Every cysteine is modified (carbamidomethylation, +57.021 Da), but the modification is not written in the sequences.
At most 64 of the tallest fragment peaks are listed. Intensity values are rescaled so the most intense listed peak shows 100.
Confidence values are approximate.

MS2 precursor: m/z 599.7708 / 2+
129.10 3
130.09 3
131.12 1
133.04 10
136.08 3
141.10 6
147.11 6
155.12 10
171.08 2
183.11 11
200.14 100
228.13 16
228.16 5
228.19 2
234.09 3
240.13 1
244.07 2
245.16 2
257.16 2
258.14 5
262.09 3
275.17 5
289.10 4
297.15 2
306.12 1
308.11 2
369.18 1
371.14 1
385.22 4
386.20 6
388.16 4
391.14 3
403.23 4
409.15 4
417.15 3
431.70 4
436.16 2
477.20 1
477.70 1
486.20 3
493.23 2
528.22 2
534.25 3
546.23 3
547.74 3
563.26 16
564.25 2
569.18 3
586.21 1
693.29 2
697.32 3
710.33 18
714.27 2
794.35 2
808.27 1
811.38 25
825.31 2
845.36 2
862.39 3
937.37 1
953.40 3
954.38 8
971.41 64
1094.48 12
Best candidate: NICTFCQQK
Certainty: 0.99
Modifications: only the fixed ones | Error: -0.0 ppm | Explained intensity: 79% | Bonds covered: 7 of 8 | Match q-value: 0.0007 | Source protein: Kazal-like domain-containing protein (LOC106781590, A0A3Q2I1A3) | Protein's organism: Equus caballus | Measured neutral mass: 1197.527 Da | Termini: one end was not made by the enzyme | Order taken from the database: N1-I2
Interpreted peaks:
200.14,a2
971.41,y7
811.38,y6
710.33,y5
228.13,b2
563.26,y4
133.04,imm C(cam)
954.38,y7-NH3
386.20,y3-NH3
147.11,y1
258.14,y2-NH3
275.17,y2
388.16,b3
385.22,y3-H2O
289.10,internal CQ
409.15,internal CTF
403.23,y3
262.09,internal CT
546.23,y4-NH3
953.40,y7-H2O
129.10,y1-H2O
486.20,y7²⁺
417.15,internal CQQ
569.18,internal CTFC
391.14,internal CTF-H2O
234.09,internal CT-CO
130.09,y1-NH3
794.35,y6-NH3
436.16,internal FCQ
244.07,internal CT-H2O
257.16,y2-H2O
308.11,internal FC
477.70,y7-NH3²⁺
371.14,b3-NH3
477.20,y7-H2O²⁺

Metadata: Taxonomy: Equus caballus. Conditions of this sample: material: spermatozoa (semen pellet). Digested with trypsin. The instrument in this experiment was Q Exactive HF; ions were fragmented by HCD.